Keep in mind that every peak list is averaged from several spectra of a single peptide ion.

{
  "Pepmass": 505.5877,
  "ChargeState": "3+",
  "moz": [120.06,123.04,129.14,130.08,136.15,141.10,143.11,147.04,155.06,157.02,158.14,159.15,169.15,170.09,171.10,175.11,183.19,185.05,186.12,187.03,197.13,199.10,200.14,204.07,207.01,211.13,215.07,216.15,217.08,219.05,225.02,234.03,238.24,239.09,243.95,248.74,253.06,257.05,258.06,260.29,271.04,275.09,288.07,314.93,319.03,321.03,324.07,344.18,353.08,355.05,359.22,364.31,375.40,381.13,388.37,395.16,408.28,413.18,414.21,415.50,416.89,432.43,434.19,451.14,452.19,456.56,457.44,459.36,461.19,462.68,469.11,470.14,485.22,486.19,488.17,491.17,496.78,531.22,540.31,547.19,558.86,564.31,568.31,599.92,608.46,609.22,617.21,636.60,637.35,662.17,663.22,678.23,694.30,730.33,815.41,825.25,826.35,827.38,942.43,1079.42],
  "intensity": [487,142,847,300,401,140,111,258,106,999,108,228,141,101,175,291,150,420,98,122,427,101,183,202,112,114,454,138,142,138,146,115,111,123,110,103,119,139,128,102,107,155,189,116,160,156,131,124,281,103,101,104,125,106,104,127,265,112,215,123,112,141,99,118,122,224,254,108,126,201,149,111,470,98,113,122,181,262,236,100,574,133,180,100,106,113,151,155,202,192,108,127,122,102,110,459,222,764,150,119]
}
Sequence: EIGVFGPHEDISSK, 0.99
Intensity explained: 21%
Backbone bonds with an ion: 9 of 13
Marked peaks: 147.04 (y1), 234.03 (y2), 321.03 (y3), 434.19 (y4), 678.23 (y6), 815.41 (y7), 408.28 (y7 2+), 485.22 (y9 2+), 558.86 (y10 2+), 608.46 (y11 2+), 129.14 (y1-H2O), 215.07 (a2), 120.06 (immonium F)

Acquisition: Sample: Zea mays. Fragmentation was done with HCD. The fragment scans are low resolution (about ±0.5 m/z).